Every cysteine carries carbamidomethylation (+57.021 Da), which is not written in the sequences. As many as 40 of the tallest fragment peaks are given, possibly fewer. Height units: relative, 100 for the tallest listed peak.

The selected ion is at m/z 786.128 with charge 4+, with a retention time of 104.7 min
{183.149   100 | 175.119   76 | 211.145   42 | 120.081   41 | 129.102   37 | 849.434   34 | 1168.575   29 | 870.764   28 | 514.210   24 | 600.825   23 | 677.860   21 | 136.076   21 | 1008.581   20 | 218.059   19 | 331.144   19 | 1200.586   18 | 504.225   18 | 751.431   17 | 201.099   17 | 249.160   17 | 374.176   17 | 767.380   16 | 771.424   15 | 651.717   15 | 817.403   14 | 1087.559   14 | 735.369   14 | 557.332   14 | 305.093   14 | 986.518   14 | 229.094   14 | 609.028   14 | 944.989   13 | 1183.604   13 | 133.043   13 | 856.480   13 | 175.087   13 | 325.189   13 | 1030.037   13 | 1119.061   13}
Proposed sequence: GGSCGLPLM(+31.99)NSFNLKDM(+15.99)APGLGSETRLDR - 40%
Neutral mass: 3140.483 Da
Matched peaks: 175.119 = y1, 600.825 = y11++, 767.380 = y14++, 944.989 = y17++, 1119.061 = y20++, 1200.586 = y21++, 870.764 = y23+++, 771.424 = y6-H2O, 1183.604 = y11-NH3, 1168.575 = y21-CH4SO++, 514.210 = b6-H2O, 305.093 = int. GSC, 325.189 = int. PGLG, 331.144 = int. CGL, 374.176 = int. PLM(+31.99), 120.081 = Imm-F, 133.043 = Imm-C(cam)

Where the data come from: Species: Homo sapiens. Sample conditions: strain: HEK293T; material: cells; genotype: HA-AKT1 overexpression; time: 48 h post transfection; extract: HA immunoprecipitation, AKT1 gel band. Enzyme used for proteolysis: trypsin. Acquisition details: instrument Orbitrap Fusion Lumos, fragmentation HCD.